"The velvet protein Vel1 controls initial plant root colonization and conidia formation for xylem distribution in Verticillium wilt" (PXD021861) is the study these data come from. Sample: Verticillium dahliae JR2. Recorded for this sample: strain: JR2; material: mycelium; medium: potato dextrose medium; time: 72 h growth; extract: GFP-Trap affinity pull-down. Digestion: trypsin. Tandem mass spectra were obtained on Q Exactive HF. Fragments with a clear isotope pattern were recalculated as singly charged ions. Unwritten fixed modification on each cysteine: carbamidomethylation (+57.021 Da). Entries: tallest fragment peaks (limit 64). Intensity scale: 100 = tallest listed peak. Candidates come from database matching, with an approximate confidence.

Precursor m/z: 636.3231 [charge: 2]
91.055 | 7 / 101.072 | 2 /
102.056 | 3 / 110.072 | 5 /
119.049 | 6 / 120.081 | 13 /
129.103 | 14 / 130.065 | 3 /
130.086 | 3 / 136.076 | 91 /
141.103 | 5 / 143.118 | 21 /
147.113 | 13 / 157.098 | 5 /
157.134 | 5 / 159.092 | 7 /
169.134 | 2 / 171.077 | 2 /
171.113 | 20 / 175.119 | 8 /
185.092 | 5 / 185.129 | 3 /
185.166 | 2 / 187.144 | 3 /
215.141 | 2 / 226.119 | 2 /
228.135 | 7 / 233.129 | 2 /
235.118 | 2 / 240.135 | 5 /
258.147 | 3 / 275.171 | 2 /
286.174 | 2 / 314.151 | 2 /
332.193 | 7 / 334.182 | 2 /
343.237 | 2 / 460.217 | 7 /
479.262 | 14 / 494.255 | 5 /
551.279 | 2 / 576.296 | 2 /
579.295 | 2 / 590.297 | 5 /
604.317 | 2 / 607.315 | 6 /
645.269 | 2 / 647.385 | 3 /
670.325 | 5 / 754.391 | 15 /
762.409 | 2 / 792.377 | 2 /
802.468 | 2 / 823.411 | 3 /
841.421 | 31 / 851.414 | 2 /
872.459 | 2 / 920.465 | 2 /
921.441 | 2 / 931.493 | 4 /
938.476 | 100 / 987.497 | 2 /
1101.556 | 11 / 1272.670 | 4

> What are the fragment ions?
147.11 = y1, 275.17 = y3, 332.19 = y4, 479.26 = y5, 607.32 = y6, 754.39 = y7, 841.42 = y8, 938.48 = y9, 551.28 = y10++, 171.11 = b2, 129.10 = y1-H2O, 130.09 = y1-NH3, 258.15 = y3-NH3, 590.30 = y6-NH3, 823.41 = y8-H2O, 920.47 = y9-H2O, 921.44 = y9-NH3, 143.12 = a2, 157.10 = int(PS-CO), 185.09 = int(PS), 460.22 = int(PSFQ), 101.07 = imm Q, 120.08 = imm F, 136.08 = imm Y

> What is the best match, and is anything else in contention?
VAYPSFQFGGAK
Probability correct: 0.99

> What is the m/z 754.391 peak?
m/z 754.391 is y7: the last 7 residues (FQFGGAK), charge 1+.